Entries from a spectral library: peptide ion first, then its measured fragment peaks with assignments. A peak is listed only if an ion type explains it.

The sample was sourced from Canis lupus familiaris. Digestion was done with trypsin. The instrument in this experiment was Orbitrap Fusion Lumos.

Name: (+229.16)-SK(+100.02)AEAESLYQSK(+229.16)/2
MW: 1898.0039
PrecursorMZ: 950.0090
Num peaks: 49
136.076 6 Imm-Y
201.087 2 AE internal
230.170 100 cleaved tag
289.208 9 a1
292.130 3 YQ internal
317.203 24 b1
376.276 30 y1
429.199 3 K(+100.02)AE internal
445.298 11 y2-H2O
463.308 46 y2
517.319 19 a2
527.303 8 b2-H2O
545.314 40 b2
573.352 3 y3-H2O
574.340 8 y3-NH3
588.356 12 a3
591.367 30 y3
616.351 29 b3
717.400 14 a4
736.425 2 y4-H2O
737.402 3 y4-NH3
745.395 51 b4
754.431 41 y4
788.438 7 a5
798.420 2 b5-H2O
816.432 32 b5
867.513 15 y5
917.481 7 a6
927.467 4 b6-H2O
945.474 39 b6
954.547 35 y6
1004.510 5 a7
1014.493 16 b7-H2O
1032.506 41 b7
1065.580 5 y7-H2O
1083.589 14 y7
1117.600 9 a8
1127.579 19 b8-H2O
1137.596 2 y8-NH3
1145.590 20 b8
1154.626 23 y8
1283.671 14 y9
1290.643 2 b9-H2O
1308.653 20 b9
1336.693 6 y10-H2O
1354.706 20 y10
1436.706 8 b10
1523.742 4 b11
1582.814 6 y11
How sure: fairly confident